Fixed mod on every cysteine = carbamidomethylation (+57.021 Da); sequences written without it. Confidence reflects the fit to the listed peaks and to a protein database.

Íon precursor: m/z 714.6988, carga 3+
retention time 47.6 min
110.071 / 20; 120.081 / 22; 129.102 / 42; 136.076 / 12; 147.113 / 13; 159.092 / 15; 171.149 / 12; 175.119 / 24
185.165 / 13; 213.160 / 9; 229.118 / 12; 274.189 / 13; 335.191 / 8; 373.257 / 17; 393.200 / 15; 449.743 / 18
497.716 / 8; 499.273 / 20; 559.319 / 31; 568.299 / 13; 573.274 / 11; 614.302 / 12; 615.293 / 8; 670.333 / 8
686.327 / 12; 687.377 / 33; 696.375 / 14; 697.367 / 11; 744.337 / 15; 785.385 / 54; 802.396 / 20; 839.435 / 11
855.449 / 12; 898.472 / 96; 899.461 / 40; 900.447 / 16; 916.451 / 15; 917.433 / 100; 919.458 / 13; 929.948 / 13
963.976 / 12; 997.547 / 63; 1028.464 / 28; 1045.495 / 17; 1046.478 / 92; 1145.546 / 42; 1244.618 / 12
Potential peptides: {"MAKPEEVLVVEN(+0.98)DQGEVVR": "98%"}
PTMs: deamidation on N12
Theoretical neutral mass: 2141.0674 Da
Precursor mass error: +3.3 ppm
Precursor neutral mass: 2141.075 Da
What each peak is:
y1	175.119
VL-CO internal	185.165
VL internal	213.160
EV internal	229.118
y2	274.189
y6-H2O 2+	335.191
y3	373.257
b7 2+	393.200
b8 2+	449.743
b9 2+	499.273
y5	559.319
PEEVL internal	568.299
y10 2+	573.274
y11-NH3 2+	614.302
y12-H2O 2+	670.333
b6	686.327
y6	687.377
b7	785.385
y7	802.396
b8	898.472
y8	917.433
b9	997.547
y9-H2O	1028.464
y9	1046.478
y10	1145.546
y11	1244.618

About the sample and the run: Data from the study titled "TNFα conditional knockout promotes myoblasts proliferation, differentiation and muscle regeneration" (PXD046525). Organism(s): Mus musculus. Conditions of this sample: material: primary myoblasts; genotype: floxed control (Tnf flox); time: 2 days differentiation; extract: cytoplasmic protein fraction. The proteins were cleaved with trypsin. The peptide ions were fragmented by HCD; the mass spectrometer was Orbitrap Exploris 480.